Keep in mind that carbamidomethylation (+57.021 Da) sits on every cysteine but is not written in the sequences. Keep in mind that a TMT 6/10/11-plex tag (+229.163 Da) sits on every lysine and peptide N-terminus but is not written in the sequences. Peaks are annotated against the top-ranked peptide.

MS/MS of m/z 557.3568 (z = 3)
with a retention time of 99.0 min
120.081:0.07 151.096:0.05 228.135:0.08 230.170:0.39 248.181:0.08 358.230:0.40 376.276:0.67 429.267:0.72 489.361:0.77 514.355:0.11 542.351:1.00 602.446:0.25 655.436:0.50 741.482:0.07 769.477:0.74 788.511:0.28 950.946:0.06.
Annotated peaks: 228.135 -> int(IN), 230.170 -> tag ion, 358.230 -> b(1)+, 376.276 -> y(1)+, 429.267 -> b(2)+, 489.361 -> y(2)+, 514.355 -> a(3)+, 542.351 -> b(3)+, 602.446 -> y(3)+, 655.436 -> b(4)+, 741.482 -> a(5)+, 769.477 -> b(5)+, 788.511 -> y(5)+
Rank 1: QALINIGEILK
Chance of being right: 99%
Mods: only the fixed ones
Calculated mass: 1669.0544 Da
Precursor mass error: -3.5 ppm
Explained intensity: 96%
Bonds covered: 9 of 10
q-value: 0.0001
Protein match: 2-iminobutanoate/2-iminopropanoate deaminase (rida, Q6AXL2)

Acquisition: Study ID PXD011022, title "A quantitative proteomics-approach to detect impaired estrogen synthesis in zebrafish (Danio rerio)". The sample originates from Danio rerio. Digestion of the proteins employed trypsin. Spectra from Q Exactive.